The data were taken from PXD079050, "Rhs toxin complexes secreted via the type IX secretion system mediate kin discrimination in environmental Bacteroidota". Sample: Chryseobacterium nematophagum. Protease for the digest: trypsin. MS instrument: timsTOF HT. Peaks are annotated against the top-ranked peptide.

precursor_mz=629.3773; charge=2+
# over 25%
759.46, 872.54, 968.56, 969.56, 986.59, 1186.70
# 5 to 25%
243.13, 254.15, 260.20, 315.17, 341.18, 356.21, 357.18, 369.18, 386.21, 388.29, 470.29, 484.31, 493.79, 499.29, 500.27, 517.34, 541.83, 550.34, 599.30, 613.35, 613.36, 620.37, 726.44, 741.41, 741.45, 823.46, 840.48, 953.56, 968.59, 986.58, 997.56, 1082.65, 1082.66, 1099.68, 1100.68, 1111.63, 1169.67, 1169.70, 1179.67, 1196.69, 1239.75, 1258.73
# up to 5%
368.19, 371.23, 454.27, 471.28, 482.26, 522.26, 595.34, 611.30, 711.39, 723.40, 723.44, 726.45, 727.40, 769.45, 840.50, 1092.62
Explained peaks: internal LE (243.13); b3-H2O (254.15); y2 (260.20); internal SLN (315.17); b4-H2O (368.19); b4-NH3 (369.18); y6-H2O^2+ (371.23); b4 (386.21); y3 (388.29); b5-NH3 (482.26); internal LEKI (484.31); y8^2+ (493.79); b5 (499.29); internal ELEK (500.27); y4 (517.34); y9-NH3^2+ (541.83); y9^2+ (550.34); b6-NH3 (611.30); precursor-H2O^2+ (620.37); b7-H2O (723.40); b7 (741.41); y6-H2O (741.45); y6 (759.46); y7 (872.54); y8-H2O (968.59); y8-NH3 (969.56); y8 (986.59); y9-NH3 (1082.65); y9 (1099.68); y9 isotope (1100.68); b10 (1111.63); y10-NH3 (1169.67); y10 (1186.70)
Likeliest peptide: ASLNLELEKIK, 99%
PTMs: none; Elemental formula: C56H100N14O18; Share of listed intensity explained: 69%; Cleavages seen: 9 of 10; Precursor neutral mass: 1256.740 Da